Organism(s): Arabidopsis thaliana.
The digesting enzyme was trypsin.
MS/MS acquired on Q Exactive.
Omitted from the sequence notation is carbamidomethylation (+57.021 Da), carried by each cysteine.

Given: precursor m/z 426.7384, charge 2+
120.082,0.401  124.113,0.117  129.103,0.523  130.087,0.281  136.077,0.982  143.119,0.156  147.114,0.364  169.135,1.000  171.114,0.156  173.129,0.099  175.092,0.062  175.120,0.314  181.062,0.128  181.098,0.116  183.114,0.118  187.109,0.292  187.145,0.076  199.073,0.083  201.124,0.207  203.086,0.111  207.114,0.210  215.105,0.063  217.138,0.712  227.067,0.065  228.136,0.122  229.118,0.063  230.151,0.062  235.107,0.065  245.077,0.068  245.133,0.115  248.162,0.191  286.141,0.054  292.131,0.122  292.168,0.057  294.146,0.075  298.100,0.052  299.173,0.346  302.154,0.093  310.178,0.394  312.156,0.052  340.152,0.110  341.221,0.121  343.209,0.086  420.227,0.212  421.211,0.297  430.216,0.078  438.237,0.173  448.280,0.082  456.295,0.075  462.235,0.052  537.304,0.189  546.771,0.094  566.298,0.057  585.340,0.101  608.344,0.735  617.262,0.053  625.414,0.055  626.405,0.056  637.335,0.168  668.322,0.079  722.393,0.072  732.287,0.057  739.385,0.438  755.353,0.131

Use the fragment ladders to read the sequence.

The precursor ion at m/z 426.7384 carries charge 2+, so its neutral mass is 851.462 Da.

y series from the C-terminal end, starting value H2O + H+ (19.018):
y1 147.114: +128.096 = K
y2 310.178: +163.064 = Y
y3 438.237: +128.059 = Q
y4 537.304: +99.067 = V
y5 608.344: +71.040 = A
y6 739.385: +131.041 = M
Delta (MH+ - last y): 113.08 = L/I

The peptide in the match is IMAVQYK, at 851.458 Da by calculation. Caveat: nothing in these steps tells L from I.

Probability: 99%
Annotation: 129.10 -> y(1)-H2O; 130.09 -> y(1)-NH3; 136.08 -> Imm-Y; 147.11 -> y(1); 217.14 -> a(2); 245.13 -> b(2); 292.17 -> y(2)-H2O; 299.17 -> internal AVQ; 302.15 -> internal MAV; 310.18 -> y(2); 420.23 -> y(3)-H2O; 421.21 -> y(3)-NH3; 430.22 -> internal MAVQ; 438.24 -> y(3); 462.24 -> internal AVQY; 537.30 -> y(4); 608.34 -> y(5); 739.39 -> y(6)